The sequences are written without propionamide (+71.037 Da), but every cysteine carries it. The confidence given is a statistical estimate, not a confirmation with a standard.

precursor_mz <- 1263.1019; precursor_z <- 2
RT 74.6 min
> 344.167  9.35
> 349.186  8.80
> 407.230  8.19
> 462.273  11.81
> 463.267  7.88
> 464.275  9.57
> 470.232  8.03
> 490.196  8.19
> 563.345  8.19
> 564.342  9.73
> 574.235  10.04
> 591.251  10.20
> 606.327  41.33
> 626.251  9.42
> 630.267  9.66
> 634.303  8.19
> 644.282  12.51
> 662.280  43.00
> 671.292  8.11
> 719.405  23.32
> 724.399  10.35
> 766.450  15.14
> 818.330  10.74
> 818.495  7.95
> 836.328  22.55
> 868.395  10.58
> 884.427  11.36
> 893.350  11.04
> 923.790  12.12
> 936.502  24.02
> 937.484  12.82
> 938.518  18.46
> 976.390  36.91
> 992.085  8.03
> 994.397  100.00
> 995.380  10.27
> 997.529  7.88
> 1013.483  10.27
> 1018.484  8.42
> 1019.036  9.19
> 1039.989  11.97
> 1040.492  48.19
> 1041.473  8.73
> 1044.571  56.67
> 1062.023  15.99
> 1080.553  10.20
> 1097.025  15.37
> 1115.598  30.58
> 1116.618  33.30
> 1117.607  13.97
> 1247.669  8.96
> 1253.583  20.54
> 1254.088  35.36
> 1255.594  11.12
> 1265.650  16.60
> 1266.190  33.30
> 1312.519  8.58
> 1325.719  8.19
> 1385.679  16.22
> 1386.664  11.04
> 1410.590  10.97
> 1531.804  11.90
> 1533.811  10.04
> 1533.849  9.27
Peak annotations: 407.230 y3, 490.196 b5, 591.251 b6, 606.327 y5, 644.282 b7-H2O, 662.280 b7, 719.405 y6, 818.330 b8-H2O, 836.328 b8, 893.350 b9, 976.390 b10-H2O, 994.397 b10, 1044.571 y9, 1062.023 y20++, 1115.598 y10, 1254.088 p-H2O++, 1410.590 b14, 1531.804 y14
Peptide: GDVMSTACGTPGYVAPEVLAQKPY (firm, 99%)
Modifications: only the fixed ones
Molecular formula: C111H173N27O36S2
Calculated monoisotopic mass: 2524.1978 Da
Intensity explained: 45%
Protein match: Calcium/calmodulin-dependent protein kinase type 1D (CAMK1D, Q8IU85)
Species: Homo sapiens
Stretches of unproven order: G1-M4, P11-V14, P16-V18, A20-Q21, K22-Y24

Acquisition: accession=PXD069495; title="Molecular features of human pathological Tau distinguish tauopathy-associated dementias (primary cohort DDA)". The sample is from Homo sapiens. Experimental condition: material: cerebral cortex; clinical group: chronic traumatic encephalopathy; extract: sarkosyl-insoluble fraction. Protease: trypsin. Which instrument? timsTOF Pro.